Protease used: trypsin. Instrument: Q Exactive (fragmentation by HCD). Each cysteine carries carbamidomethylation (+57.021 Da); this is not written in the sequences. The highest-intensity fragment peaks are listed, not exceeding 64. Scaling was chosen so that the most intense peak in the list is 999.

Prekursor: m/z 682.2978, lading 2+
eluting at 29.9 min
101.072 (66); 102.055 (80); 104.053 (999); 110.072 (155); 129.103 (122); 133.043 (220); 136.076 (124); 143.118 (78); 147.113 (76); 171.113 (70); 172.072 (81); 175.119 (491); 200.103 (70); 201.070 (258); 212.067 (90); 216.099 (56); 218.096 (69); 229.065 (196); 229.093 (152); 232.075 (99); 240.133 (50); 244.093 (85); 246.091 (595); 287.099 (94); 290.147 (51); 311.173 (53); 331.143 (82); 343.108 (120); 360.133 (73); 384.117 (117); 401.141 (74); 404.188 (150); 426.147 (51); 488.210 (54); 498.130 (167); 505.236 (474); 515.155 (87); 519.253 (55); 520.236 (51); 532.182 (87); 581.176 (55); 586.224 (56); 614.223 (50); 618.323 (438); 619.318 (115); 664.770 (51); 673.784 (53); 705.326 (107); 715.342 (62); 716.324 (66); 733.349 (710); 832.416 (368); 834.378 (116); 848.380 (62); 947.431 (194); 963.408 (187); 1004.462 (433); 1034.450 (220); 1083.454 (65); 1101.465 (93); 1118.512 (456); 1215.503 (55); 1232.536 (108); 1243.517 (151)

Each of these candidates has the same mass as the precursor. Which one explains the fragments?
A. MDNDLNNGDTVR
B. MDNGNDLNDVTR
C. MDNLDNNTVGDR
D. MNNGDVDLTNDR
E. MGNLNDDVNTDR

Answer: D (MNNGDVDLTNDR). Matched ions (b and y): 2 for A, 4 for B, 3 for C, 13 for D and 4 for E.

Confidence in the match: 99%
Assigned peaks: 104.053: immonium M | 733.349: y6 | 246.091: b2 | 175.119: y1 | 505.236: y4 | 1118.512: y10 | 618.323: y5 | 1004.462: y9 | 832.416: y7 | 229.065: b2-NH3 | 229.093: internal NN | 404.188: y3 | 343.108: b3-NH3 | 1232.536: y11 | 287.099: internal NGD | 515.155: b5-NH3 | 532.182: b5 | 172.072: internal NG | 401.141: internal NNGD | 360.133: b3 | 218.096: a2 | 716.324: y6-NH3 | 715.342: y6-H2O | 216.099: internal TN | 488.210: y4-NH3 | 673.784: precursor-NH3 2+ | 290.147: y2 | 614.223: b6-NH3